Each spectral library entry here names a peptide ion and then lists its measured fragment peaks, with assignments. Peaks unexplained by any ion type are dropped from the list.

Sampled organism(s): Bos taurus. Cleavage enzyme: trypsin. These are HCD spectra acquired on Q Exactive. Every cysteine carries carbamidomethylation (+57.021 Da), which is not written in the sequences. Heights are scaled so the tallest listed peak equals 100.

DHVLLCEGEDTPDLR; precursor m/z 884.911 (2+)
175.118 : 9 [y1]
225.098 : 6 [a2]
235.082 : 5 [b2-H2O]
237.135 : 3 [int. HV]
253.093 : 90 [b2]
288.203 : 62 [y2]
334.149 : 10 [b3-H2O]
352.161 : 100 [b3]
437.248 : 3 [a4]
447.233 : 6 [b4-H2O]
465.245 : 53 [b4]
500.283 : 12 [y4]
550.335 : 4 [a5]
578.328 : 32 [b5]
601.329 : 33 [y5]
716.353 : 8 [y6]
738.360 : 11 [b6]
827.399 : 6 [y14^2]
845.399 : 5 [y7]
867.400 : 14 [b7]
875.911 : 17 [precursor-H2O^2]
902.419 : 25 [y8]
924.425 : 3 [b8]
1031.461 : 18 [y9]
1053.467 : 3 [b9]
1168.488 : 8 [b10]
1173.492 : 3 [y10-H2O]
1191.493 : 59 [y10]
1304.577 : 46 [y11]
1417.662 : 57 [y12]
1481.615 : 8 [b13]
1516.738 : 23 [y13]
Confidence: 0.99

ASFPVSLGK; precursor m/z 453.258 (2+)
147.113 : 38 [y1]
159.077 : 12 [b2]
204.134 : 7 [y2]
288.136 : 11 [b3-H2O]
300.689 : 42 [y6^2]
317.218 : 11 [y3]
374.225 : 19 [y7^2]
404.250 : 18 [y4]
444.251 : 11 [precursor-H2O^2]
503.317 : 10 [y5]
600.373 : 100 [y6]
747.441 : 19 [y7]
Confidence: 0.99

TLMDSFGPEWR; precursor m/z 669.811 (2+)
175.120 : 7 [y1]
187.144 : 100 [a2]
199.107 : 2 [int. PE-CO]
203.066 : 2 [int. DS]
207.114 : 4 [int. SF-CO]
215.139 : 49 [b2]
227.104 : 2 [int. PE]
235.108 : 3 [int. SF]
247.075 : 7 [int. MD]
316.094 : 2 [int. MDS-H2O]
334.108 : 6 [int. MDS]
346.179 : 2 [b3]
360.162 : 2 [int. LMD]
361.198 : 14 [y2]
430.708 : 2 [y7-H2O^2]
570.266 : 2 [y4-NH3]
587.294 : 17 [y4]
627.284 : 2 [y5-NH3]
644.315 : 40 [y5]
791.383 : 21 [y6]
878.417 : 40 [y7]
975.425 : 2 [y8-H2O]
993.444 : 48 [y8]
1106.468 : 3 [y9-H2O]
1107.457 : 2 [y9-NH3]
1124.483 : 62 [y9]
Confidence: 0.99

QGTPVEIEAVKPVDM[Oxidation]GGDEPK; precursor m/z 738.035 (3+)
147.113 : 23 [y1]
186.088 : 22 [b2]
244.166 : 54 [y2]
269.125 : 17 [b3-H2O]
270.107 : 16 [b3-NH3]
273.135 : 100 [y5^2]
287.135 : 22 [b3]
326.172 : 15 [int. PVE]
530.733 : 13 [y10^2]
594.783 : 13 [y11^2]
595.274 : 15 [b6-NH3]
642.654 : 15 [y18^3]
732.029 : 42 [precursor-H2O^3]
744.351 : 20 [y14^2]
749.316 : 13 [y7]
800.898 : 16 [y15^2]
833.419 : 13 [y16-CH4SO^2]
865.420 : 30 [y16^2]
931.480 : 16 [y18-CH4SO^2]
963.483 : 54 [y18^2]
996.465 : 21 [y10-CH4SO]
1006.516 : 18 [b10-H2O]
1060.464 : 53 [y10]
1188.550 : 13 [y11]
Confidence: 0.99